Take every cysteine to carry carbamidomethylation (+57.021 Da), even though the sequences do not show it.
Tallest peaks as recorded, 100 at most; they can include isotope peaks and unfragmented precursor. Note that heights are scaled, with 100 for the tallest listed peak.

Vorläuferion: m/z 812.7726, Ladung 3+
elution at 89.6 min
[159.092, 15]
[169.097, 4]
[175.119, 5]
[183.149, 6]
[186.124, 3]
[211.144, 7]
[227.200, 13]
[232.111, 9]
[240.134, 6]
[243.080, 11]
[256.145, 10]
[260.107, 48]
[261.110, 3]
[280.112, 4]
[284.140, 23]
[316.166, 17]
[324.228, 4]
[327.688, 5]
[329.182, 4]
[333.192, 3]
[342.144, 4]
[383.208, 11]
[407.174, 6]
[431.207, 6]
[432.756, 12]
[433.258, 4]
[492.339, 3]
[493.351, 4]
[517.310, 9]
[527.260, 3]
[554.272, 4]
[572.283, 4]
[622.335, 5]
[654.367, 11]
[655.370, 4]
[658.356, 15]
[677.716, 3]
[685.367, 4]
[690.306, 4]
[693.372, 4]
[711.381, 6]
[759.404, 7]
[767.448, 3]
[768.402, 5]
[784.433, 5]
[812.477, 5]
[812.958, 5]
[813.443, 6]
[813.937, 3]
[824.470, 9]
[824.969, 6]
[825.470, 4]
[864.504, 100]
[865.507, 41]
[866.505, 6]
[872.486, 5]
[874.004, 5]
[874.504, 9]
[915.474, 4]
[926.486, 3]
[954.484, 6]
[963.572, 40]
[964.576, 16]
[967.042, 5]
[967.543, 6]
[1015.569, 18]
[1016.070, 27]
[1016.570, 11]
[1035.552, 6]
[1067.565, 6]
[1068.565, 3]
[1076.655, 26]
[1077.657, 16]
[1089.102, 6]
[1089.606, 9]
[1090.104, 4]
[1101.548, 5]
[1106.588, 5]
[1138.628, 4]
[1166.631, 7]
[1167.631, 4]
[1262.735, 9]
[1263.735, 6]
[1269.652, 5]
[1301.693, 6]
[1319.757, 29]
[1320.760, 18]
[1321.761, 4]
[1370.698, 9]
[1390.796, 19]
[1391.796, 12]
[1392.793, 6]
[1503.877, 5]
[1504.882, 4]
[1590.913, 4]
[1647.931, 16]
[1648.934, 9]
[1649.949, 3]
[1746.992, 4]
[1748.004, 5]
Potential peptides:
1) VCFPWVGSLAGWIVPIHTLQR (near certain)
Molecular formula: C116H174N30O26S | Calculated mass: 2435.2936 Da | Mass error: +1.0 ppm | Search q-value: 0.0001 | Protein's organism: Drosophila melanogaster | Measured neutral mass: 2435.296 Da
Interpreted peaks:
imm. W 159.09
y1 175.12
int. PI-CO 183.15
int. PI 211.14
a2 232.11
int. PW-CO 256.15
b2 260.11
b2 isotope 261.11
int. PW 284.14
y5++ 327.69
int. GSLA 329.18
int. PWV 383.21
b3 407.17
int. FPW 431.21
y7++ 432.76
y7++ isotope 433.26
y4 517.31
int. PWVGS 527.26
y5 654.37
y5 isotope 655.37
b5 690.31
y6 767.45
y15++ 824.47
y15++ isotope 824.97
y15++ 2nd isotope 825.47
y7 864.50
y7 isotope 865.51
y7 2nd isotope 866.51
y16++ 874.00
y16++ isotope 874.50
y8 963.57
y8 isotope 964.58
y17++ 967.04
y17++ isotope 967.54
y18++ 1015.57
y18++ isotope 1016.07
y18++ 2nd isotope 1016.57
b19++ 1067.57
y9 1076.66
y9 isotope 1077.66
y19++ 1089.10
y19++ isotope 1089.61
y19++ 2nd isotope 1090.10
y10 1262.74
y10 isotope 1263.74
y11 1319.76
y11 isotope 1320.76
y11 2nd isotope 1321.76
y12 1390.80
y12 isotope 1391.80
y12 2nd isotope 1392.79
y13 1503.88
y13 isotope 1504.88
y14 1590.91
y15 1647.93
y15 isotope 1648.93
y15 2nd isotope 1649.95
y16 1746.99
y16 isotope 1748.00

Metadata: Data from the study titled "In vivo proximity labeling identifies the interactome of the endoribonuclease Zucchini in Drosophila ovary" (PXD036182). Species: Drosophila melanogaster. Conditions of this sample: material: ovary; genotype: transgenic Zucchini-TurboID; treatment: bait: Zucchini-TurboID; extract: streptavidin-enriched biotinylated peptides. Enzyme used for proteolysis: trypsin. The peptide ions were fragmented by HCD; the mass spectrometer was Orbitrap Eclipse.